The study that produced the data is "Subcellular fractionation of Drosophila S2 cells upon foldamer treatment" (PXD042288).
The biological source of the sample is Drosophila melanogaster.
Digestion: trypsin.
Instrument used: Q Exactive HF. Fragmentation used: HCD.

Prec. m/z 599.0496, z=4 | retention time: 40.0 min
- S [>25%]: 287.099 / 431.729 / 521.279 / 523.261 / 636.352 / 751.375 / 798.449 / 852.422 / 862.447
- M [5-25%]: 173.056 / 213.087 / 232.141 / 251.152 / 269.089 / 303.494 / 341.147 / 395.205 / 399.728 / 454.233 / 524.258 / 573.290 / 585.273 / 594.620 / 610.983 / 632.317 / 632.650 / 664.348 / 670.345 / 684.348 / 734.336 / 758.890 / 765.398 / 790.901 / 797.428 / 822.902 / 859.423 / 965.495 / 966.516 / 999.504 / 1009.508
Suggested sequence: DGNVLLHEM(+15.99)QIQHPTASM(+15.99)IAR (good)
PTMs: oxidation on M9 and oxidation on M18
Elemental formula: C100H165N31O33S2
Calculated monoisotopic mass: 2392.1627 Da
Precursor error: +2.7 ppm
Explained intensity: 46%
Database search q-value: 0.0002
From protein: Chaperonin containing TCP1 subunit 6 (CCT6, Q9VXQ5)
Protein positions: 59-79
Organism: Drosophila melanogaster
Precursor neutral mass: 2392.169 Da
Explained peaks: 173.056: b2; 269.089: b3-H2O; 287.099: b3; 399.728: y8-CH4SO^2; 431.729: y8^2; 594.620: y15^3; 632.317: y16^3; 632.650: y16^3 iso1; 664.348: y6; 765.398: y7; 790.901: y14-CH4SO^2; 798.449: y8-CH4SO; 822.902: y14^2; 862.447: y8; 999.504: y9